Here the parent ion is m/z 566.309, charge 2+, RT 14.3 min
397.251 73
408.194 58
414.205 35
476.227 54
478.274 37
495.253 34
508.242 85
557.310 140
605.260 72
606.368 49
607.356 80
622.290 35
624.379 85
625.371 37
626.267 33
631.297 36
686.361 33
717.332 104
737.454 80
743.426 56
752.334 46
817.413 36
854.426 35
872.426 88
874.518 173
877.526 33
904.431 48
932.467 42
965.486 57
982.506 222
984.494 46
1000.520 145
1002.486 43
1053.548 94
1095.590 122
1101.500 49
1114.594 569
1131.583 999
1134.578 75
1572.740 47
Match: QEHINIHKL
Certainty: 99%
Modifications: none | Molecular formula: C50H82N16O14 | Intensity explained: 32% | Cleavages seen: 7 of 8 | From protein: Src substrate cortactin (CTTN, Q14247) | Location: 50-58 | Residues the ladder does not order: Q1-E2
Matched peaks:
397.251 73 y(3)
408.194 58 unassigned
414.205 35 unassigned
476.227 54 unassigned
478.274 37 int(HINI)
495.253 34 unassigned
508.242 85 b(4)
557.310 140 precursor-H2O 2+
605.260 72 b(5)-NH3
606.368 49 unassigned
607.356 80 y(5)-NH3
622.290 35 b(5)
624.379 85 y(5)
625.371 37 unassigned
626.267 33 unassigned
631.297 36 unassigned
686.361 33 unassigned
717.332 104 unassigned
737.454 80 y(6)
743.426 56 unassigned
752.334 46 unassigned
817.413 36 unassigned
854.426 35 b(7)-H2O
872.426 88 b(7)
874.518 173 y(7)
877.526 33 unassigned
904.431 48 unassigned
932.467 42 unassigned
965.486 57 unassigned
982.506 222 b(8)-H2O
984.494 46 unassigned
1000.520 145 b(8)
1002.486 43 unassigned
1053.548 94 unassigned
1095.590 122 unassigned
1101.500 49 unassigned
1114.594 569 unassigned
1131.583 999 unassigned
1134.578 75 unassigned
1572.740 47 unassigned

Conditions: The sample is from Homo sapiens. Experimental condition: material: pleural effusion cells; clinical group: epithelioid malignant pleural mesothelioma; extract: HLA class I peptides (W6/32 immunoprecipitation). Digestion enzyme: none used. Measurements were performed with Bruker Daltonics timsTOF series as the instrument.